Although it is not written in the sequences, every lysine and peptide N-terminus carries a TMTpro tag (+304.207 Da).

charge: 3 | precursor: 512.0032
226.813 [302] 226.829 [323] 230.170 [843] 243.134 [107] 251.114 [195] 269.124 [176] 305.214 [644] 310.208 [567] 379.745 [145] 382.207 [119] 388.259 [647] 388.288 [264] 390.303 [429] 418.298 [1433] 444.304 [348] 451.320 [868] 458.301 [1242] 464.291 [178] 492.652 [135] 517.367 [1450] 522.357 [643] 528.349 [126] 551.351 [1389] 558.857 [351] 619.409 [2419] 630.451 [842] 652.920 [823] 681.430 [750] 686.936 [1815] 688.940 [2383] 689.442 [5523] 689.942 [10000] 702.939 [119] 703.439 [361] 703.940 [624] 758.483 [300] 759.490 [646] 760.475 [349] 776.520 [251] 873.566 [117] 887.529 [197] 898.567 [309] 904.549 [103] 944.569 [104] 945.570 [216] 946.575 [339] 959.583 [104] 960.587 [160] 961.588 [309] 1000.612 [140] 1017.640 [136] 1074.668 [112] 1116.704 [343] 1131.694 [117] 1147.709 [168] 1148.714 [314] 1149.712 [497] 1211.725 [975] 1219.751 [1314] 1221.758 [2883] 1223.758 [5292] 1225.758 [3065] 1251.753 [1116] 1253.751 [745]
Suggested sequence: IVIERPAK (secure, 99%)
Molecular formula: C58[13C]14H126N14[15N]4O17 | Explained intensity: 23% | Bonds covered: 7 of 7 | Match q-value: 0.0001
Annotated peaks: y1 451.320; y2 522.357; y3 619.409; y3^2 310.208; y4^2 388.259; y5 904.549; y6 1017.640; y7 1116.704; y7^2 558.857; b1 418.298; b2 517.367; b3 630.451; b4 759.490; b5^2 458.301; y4-NH3 758.483; y4-NH3^2 379.745; y5-NH3 887.529; y6-NH3 1000.612; b5-NH3 898.567; a1 390.303; whole tag 305.214

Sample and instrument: The sample was digested using trypsin. Data acquired on Orbitrap Fusion Lumos.